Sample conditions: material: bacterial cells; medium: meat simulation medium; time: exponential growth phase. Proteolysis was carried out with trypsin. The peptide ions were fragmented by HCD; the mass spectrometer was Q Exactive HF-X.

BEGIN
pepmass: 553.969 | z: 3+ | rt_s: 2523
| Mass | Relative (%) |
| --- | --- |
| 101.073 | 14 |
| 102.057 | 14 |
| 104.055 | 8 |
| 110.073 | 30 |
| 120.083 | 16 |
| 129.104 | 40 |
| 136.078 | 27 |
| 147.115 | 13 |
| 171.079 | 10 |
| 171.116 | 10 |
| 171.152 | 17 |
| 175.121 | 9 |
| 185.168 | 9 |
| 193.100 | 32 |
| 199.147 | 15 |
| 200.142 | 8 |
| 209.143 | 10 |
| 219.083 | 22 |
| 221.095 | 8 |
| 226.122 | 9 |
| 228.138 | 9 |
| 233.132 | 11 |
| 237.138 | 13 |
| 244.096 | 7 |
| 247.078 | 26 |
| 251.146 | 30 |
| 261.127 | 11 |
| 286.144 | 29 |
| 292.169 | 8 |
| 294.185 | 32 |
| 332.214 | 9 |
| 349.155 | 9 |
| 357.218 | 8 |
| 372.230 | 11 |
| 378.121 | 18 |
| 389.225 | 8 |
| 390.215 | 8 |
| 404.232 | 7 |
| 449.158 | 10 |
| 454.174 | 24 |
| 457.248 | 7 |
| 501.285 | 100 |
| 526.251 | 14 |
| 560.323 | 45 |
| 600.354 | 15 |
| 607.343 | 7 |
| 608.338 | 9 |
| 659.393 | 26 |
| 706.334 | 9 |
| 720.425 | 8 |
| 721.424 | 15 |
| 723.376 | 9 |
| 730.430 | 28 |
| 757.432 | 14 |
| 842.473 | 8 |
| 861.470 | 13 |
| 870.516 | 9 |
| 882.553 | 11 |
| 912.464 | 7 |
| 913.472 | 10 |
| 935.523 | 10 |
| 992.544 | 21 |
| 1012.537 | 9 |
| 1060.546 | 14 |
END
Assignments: y1 +R = 175.121, y3 +QT = 404.232, y4 +P = 501.285, y4^2 = 251.146, y5 +V = 600.354, b9 = 1060.546, y5-NH3^2 = 292.169, b8-H2O^2 = 457.248, internal GEV = 286.144, imm(Q) = 101.073, imm(E) = 102.057, imm(F) = 120.083
Best candidate: KLLEEFNGEVPQTR
Confidence: 80%
Could also be: KLIEEFNGEVPQTR (prob. 10%)
Mass alone cannot separate the I and L versions.
Measured neutral mass: 1658.885 Da